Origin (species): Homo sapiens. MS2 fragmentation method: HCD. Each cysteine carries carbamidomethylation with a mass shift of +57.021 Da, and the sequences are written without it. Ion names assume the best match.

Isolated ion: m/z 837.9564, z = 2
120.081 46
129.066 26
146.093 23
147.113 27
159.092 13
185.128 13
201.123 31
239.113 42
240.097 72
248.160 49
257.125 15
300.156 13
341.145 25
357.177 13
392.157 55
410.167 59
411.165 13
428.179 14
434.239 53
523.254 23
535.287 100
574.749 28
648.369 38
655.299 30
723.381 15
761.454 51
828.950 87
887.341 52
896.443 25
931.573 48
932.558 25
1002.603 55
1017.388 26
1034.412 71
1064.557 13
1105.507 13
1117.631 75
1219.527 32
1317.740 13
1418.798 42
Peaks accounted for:
y4+ 535.287
p-H2O++ 828.950
y10+ 1117.631
b2-NH3+ 240.097
y9+ 1002.603
y3+ 434.239
y6+ 761.454
y2+ 248.160
y8+ 931.573
b2-H2O+ 239.113
y13+ 1418.798
y5+ 648.369
internal-SL 201.123
b6-H2O+ 655.299
y1+ 147.113
internal-AG 129.066
b9-H2O+ 896.443
b3-NH3+ 341.145
b2+ 257.125
b4-NH3+ 428.179
internal-LDA 300.156
y12+ 1317.740
imm. W 159.092
internal-LDAG 357.177
Proposed peptides: {"QQTSLDAGILITWTK": "very strong"}
Elemental formula: C75H123N19O24
Monoisotopic mass: 1673.8988 Da
Cleavages seen: 11 of 14
Taxon: Homo sapiens